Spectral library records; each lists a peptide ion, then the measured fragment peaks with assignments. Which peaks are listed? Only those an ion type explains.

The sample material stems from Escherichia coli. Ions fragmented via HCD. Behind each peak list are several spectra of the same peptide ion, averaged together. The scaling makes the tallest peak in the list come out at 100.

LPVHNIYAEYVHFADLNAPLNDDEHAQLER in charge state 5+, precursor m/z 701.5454
304.161 <8> y2
325.187 <7> PLN internal
377.204 <10> y6^2
417.246 <13> y3
432.720 <7> y7-H2O^2
440.215 <7> PLND internal
441.725 <9> y7^2
447.272 <9> b4
448.228 <4> PVHN internal
471.199 <10> HFAD internal
499.238 <9> y8^2
503.242 <4> y13^3
545.305 <21> y4
555.240 <10> PLNDD internal
556.752 <14> y9^2
561.318 <18> b5
604.768 <4> y10-H2O^2
605.261 <14> y10-NH3^2
613.774 <78> y10^2
616.342 <41> y5
646.405 <4> a6
661.805 <7> y11-NH3^2
670.316 <59> y11^2
674.401 <24> b6
753.401 <28> y6
792.405 <15> b13^2
827.923 <13> b14^2
837.463 <9> b7
876.433 <5> b15-H2O^2
882.443 <18> y7
885.436 <100> b15^2
908.503 <7> b8
941.979 <35> b16^2
997.471 <17> y8
999.001 <52> b17^2
1026.005 <10> b18-NH3^2
1034.520 <20> b18^2
1037.543 <11> b9
1112.497 <17> y9
1200.605 <10> b10
1226.542 <31> y10
1299.674 <21> b11
1339.625 <8> y11
Est. probability: 99%

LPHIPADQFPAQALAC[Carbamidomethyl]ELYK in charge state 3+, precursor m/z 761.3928
101.071 <19> immonium Q
110.072 <17> immonium H
120.081 <100> immonium F
129.102 <13> y1-H2O
130.086 <10> y1-NH3
136.076 <12> immonium Y
141.102 <23> PA-CO internal
147.113 <15> y1
169.097 <33> PA internal
223.155 <12> HI-CO internal
232.074 <4> AC[Carbamidomethyl] internal
235.119 <21> PH internal
244.092 <9> DQ internal
251.150 <22> HI internal
284.124 <11> PAD internal
290.082 <7> C[Carbamidomethyl]E internal
297.156 <52> PAQ internal
310.176 <22> y2
316.162 <4> FPA internal
361.116 <8> AC[Carbamidomethyl]E internal
368.193 <17> PAQA internal
403.163 <10> C[Carbamidomethyl]EL internal
412.181 <12> PADQ internal
423.261 <13> y3
433.291 <8> a4
436.735 <9> b8^2
461.288 <32> b4
481.278 <7> PAQAL internal
510.272 <7> b9^2
539.274 <16> y9-H2O^2
552.303 <9> y4
558.797 <4> b10^2
623.812 <8> y11-NH3^2
629.376 <4> b6
631.319 <8> PHIPAD internal
632.323 <22> y11^2
658.338 <9> b12^2
693.864 <8> b13^2
712.333 <29> y5
713.325 <7> y5 isotope
783.370 <58> y6
872.462 <38> b8
896.453 <47> y7
967.492 <53> y8
991.542 <16> a9
1019.531 <50> b9
1078.523 <15> y9-NH3
1095.547 <18> y9
1166.587 <22> y10
1187.621 <8> b11
1263.639 <31> y11
Est. probability: 99%

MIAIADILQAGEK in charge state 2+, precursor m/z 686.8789
101.071 <9> immonium Q
102.055 <8> immonium E
104.053 <19> immonium M
129.102 <16> y1-H2O
130.086 <6> y1-NH3
147.113 <14> y1
201.124 <14> DI-CO internal
217.137 <100> a2
229.118 <8> DI internal
242.150 <4> LQ internal
245.132 <48> b2
256.165 <3> AIA internal
316.169 <42> b3
333.177 <6> y3
371.193 <6> AIAD internal
404.214 <13> y4
515.248 <5> y5-NH3
532.273 <9> y5
645.357 <12> y6
758.440 <8> y7
873.465 <15> y8
944.505 <33> y9
1057.589 <11> y10
1128.626 <22> y11
Est. probability: 99%

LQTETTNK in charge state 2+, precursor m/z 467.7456
101.071 <14> immonium Q
129.102 <59> y1-H2O
130.086 <26> y1-NH3
147.113 <46> y1
214.154 <3> a2
225.123 <27> b2-NH3
242.150 <38> b2
243.148 <3> y2-H2O
244.129 <12> y2-NH3
261.155 <26> y2
345.176 <3> y3-NH3
362.204 <19> y3
402.198 <21> y7-H2O^2
445.238 <3> y4-H2O
463.251 <32> y4
574.280 <7> y5-H2O
592.295 <15> y5
675.336 <13> y6-H2O
693.340 <100> y6
803.391 <5> y7-H2O
804.373 <28> y7-NH3
821.396 <11> y7
Est. probability: 99%

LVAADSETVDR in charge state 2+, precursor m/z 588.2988
84.045 <3> immonium E-H2O
86.097 <61> immonium L/I
102.055 <2> immonium E
112.087 <2> immonium R-NH3
115.087 <6> AA-CO internal
143.081 <7> AA internal
143.118 <4> VA-CO internal
158.092 <2> y1-NH3
171.113 <5> VA internal
173.128 <1> TV-CO internal
175.119 <25> y1
183.113 <1> TV-H2O internal
185.165 <100> a2
187.071 <1> AD internal
201.123 <3> TV internal
213.160 <50> b2
242.150 <3> VAA internal
258.108 <4> AAD internal
273.120 <1> y2-NH3
284.197 <14> b3
290.146 <3> y2
327.240 <1> a4
355.235 <1> b4
389.214 <2> y3
473.230 <1> y4-NH3
490.262 <9> y4
619.304 <4> y5
706.336 <23> y6
803.357 <2> y7-H2O
821.362 <25> y7
874.393 <1> y8-H2O
892.399 <26> y8
945.422 <3> y9-H2O
963.437 <93> y9
1062.505 <6> y10
Est. probability: 99%

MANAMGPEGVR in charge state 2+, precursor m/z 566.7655
127.086 <6> GP-CO internal
155.082 <3> GP internal
158.092 <14> y1-NH3
175.089 <34> a2
175.118 <21> y1
203.084 <23> b2
257.124 <10> ANA internal
279.155 <2> y5^2
300.100 <2> b3-NH3
317.127 <38> b3
331.208 <17> y3
360.168 <6> a4
371.138 <2> b4-NH3
388.164 <16> b4
540.274 <3> y5-NH3
557.302 <24> y5
596.311 <2> y6-H2O
597.301 <7> y6-NH3
614.323 <100> y6
745.363 <64> y7
816.400 <30> y8
913.421 <6> y9-NH3
930.443 <35> y9
984.450 <5> y10-NH3
1001.480 <13> y10
Est. probability: 99%